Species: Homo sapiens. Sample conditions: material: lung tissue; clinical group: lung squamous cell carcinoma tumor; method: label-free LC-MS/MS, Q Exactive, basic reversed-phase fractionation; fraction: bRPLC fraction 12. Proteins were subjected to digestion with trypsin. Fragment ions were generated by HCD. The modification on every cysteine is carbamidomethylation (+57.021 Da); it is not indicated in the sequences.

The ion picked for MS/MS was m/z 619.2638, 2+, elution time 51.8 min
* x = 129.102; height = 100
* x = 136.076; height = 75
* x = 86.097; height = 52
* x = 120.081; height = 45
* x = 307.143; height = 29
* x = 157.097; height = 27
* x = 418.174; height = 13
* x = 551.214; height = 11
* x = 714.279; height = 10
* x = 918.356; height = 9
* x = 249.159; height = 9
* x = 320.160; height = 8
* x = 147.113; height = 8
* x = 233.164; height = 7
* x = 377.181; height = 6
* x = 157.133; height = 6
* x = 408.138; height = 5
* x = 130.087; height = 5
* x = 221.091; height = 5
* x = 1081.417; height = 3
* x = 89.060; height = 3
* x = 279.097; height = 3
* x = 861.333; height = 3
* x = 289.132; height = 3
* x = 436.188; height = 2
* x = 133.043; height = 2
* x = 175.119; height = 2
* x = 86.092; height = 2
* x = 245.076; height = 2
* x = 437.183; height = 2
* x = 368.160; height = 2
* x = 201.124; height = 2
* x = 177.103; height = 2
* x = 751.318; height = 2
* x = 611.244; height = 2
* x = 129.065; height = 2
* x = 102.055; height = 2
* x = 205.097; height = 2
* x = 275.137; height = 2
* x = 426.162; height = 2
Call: [Carbamyl]-IYGFYDECK
Confidence in the match: 0.99
Modified residues: carbamylation on the N-terminus | Elemental formula: C56H76N12O18S | Backbone bonds with an ion: 8 of 8
Peak assignments: 86.097: Imm-L/I | 102.055: Imm-E | 120.081: Imm-F | 129.102: a_1 | 130.087: y_1-NH3 | 133.043: Imm-C(cam) | 136.076: Imm-Y | 147.113: y_1 | 157.097: b_1 | 177.103: int(GF-CO) | 205.097: int(GF) | 221.091: int(YG) | 245.076: int(DE) | 279.097: int(YD) | 289.132: y_2-H2O | 307.143: y_2 | 320.160: b_2 | 368.160: int(YGF) | 377.181: b_3 | 408.138: int(YDE) | 418.174: y_3-H2O | 426.162: int(FYD) | 436.188: y_3 | 551.214: y_4 | 714.279: y_5 | 861.333: y_6 | 918.356: y_7 | 1081.417: y_8